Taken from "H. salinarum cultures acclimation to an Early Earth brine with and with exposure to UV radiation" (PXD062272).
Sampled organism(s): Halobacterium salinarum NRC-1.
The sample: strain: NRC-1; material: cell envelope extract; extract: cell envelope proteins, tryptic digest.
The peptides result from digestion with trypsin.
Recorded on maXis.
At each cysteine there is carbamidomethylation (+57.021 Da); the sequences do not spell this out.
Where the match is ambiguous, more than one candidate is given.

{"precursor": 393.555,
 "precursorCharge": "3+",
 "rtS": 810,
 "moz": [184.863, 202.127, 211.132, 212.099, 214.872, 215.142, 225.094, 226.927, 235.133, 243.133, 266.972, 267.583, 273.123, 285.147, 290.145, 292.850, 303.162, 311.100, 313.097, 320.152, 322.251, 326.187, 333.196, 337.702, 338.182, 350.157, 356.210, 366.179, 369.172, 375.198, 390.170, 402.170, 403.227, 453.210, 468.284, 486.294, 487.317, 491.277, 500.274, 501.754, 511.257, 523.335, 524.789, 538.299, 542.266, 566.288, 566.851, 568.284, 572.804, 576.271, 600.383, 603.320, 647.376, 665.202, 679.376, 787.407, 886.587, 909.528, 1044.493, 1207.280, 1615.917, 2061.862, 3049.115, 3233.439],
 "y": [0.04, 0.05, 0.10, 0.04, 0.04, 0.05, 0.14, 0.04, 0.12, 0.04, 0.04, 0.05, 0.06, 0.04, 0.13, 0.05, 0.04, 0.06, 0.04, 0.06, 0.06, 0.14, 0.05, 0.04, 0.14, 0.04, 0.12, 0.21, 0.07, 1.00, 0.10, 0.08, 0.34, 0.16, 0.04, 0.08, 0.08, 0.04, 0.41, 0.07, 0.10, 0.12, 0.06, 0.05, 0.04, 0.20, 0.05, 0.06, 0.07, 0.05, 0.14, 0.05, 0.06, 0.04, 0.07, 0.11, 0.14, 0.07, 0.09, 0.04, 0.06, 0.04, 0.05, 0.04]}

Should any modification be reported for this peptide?
No modifications to list.

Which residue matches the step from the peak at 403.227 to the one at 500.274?
gap=97.047; residue=proline (P); residue mass=97.053

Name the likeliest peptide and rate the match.
  LSHLDLPLDR (0.99)

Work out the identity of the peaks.
273.123 (y2-NH3); 290.145 (y2); 338.182 (b3); 403.227 (y3); 453.210 (int(SHLD)); 500.274 (y4); 538.299 (a5); 566.288 (b5); 679.376 (b6)